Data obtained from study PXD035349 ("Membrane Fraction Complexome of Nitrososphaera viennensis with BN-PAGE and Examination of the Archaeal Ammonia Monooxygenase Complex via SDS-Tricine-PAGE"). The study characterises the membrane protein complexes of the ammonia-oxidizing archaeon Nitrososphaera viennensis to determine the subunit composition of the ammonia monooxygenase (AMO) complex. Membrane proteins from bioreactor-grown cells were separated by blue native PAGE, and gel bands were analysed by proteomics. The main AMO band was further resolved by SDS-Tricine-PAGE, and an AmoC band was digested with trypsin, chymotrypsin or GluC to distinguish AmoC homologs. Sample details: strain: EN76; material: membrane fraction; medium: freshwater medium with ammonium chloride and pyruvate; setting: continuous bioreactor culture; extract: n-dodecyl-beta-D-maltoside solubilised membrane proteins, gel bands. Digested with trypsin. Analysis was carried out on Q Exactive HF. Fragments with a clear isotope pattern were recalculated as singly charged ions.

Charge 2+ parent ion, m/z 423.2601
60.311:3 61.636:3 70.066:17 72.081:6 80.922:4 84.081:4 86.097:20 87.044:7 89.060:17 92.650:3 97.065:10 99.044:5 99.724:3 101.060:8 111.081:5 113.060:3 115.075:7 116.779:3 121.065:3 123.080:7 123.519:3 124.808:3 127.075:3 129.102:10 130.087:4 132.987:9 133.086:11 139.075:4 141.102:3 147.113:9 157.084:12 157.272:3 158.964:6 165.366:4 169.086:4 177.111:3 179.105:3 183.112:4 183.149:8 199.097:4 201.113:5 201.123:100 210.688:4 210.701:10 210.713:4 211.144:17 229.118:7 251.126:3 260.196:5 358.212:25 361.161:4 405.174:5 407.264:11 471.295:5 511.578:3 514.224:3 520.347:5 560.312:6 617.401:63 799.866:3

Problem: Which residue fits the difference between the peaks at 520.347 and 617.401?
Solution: The match is proline (P): gap 97.054, residue mass 97.053.

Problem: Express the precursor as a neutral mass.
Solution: 844.506 Da, calculated as (m/z − 1.00728) × 2.

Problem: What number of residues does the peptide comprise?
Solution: Residues: 7.

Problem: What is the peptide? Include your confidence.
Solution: DLPLFLK, 98%

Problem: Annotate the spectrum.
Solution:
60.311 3 ?
61.636 3 ?
70.066 17 P immonium
72.081 6 ?
80.922 4 ?
84.081 4 K-NH3 immonium
86.097 20 L/I immonium
87.044 7 ?
89.060 17 ?
92.650 3 ?
97.065 10 ?
99.044 5 ?
99.724 3 ?
101.060 8 ?
111.081 5 ?
113.060 3 ?
115.075 7 ?
116.779 3 ?
121.065 3 ?
123.080 7 ?
123.519 3 ?
124.808 3 ?
127.075 3 ?
129.102 10 y1-H2O
130.087 4 y1-NH3
132.987 9 ?
133.086 11 ?
139.075 4 ?
141.102 3 ?
147.113 9 y1
157.084 12 ?
157.272 3 ?
158.964 6 ?
165.366 4 ?
169.086 4 ?
177.111 3 ?
179.105 3 ?
183.112 4 ?
183.149 8 internal LP-CO
199.097 4 ?
201.113 5 ?
201.123 100 a2
210.688 4 ?
210.701 10 ?
210.713 4 ?
211.144 17 internal LP
229.118 7 b2
251.126 3 ?
260.196 5 y2
358.212 25 internal PLF
361.161 4 ?
405.174 5 ?
407.264 11 y3
471.295 5 internal LPLF
511.578 3 ?
514.224 3 ?
520.347 5 y4
560.312 6 ?
617.401 63 y5
799.866 3 ?